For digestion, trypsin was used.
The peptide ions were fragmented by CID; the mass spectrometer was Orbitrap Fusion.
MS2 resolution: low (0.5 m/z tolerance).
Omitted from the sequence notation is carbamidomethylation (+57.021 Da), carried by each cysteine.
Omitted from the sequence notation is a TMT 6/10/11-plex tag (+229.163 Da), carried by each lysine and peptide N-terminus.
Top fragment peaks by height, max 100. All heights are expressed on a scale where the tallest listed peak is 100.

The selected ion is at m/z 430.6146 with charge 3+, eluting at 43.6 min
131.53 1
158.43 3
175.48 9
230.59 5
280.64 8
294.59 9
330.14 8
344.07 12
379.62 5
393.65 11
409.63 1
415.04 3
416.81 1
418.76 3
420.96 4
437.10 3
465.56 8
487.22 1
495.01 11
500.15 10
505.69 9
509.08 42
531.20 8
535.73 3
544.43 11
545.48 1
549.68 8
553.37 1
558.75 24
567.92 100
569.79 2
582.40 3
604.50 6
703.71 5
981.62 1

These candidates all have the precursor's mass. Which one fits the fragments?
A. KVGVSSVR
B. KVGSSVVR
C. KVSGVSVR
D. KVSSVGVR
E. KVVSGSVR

The answer is E, KVVSGSVR. Matched b and y ions by option: 8 for A, 8 for B, 9 for C, 7 for D and 11 for E.

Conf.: confident
What each peak is: 175.48 y1+, 505.69 y5+, 604.50 y6+, 703.71 y7+, 393.65 b3++, 437.10 b4++, 465.56 b5++, 509.08 b6++, 558.75 b7++, 158.43 y1-NH3+, 500.15 b6-H2O++, 549.68 b7-H2O++, 294.59 b1++ or y6-NH3++, 344.07 b2++ or y7-NH3++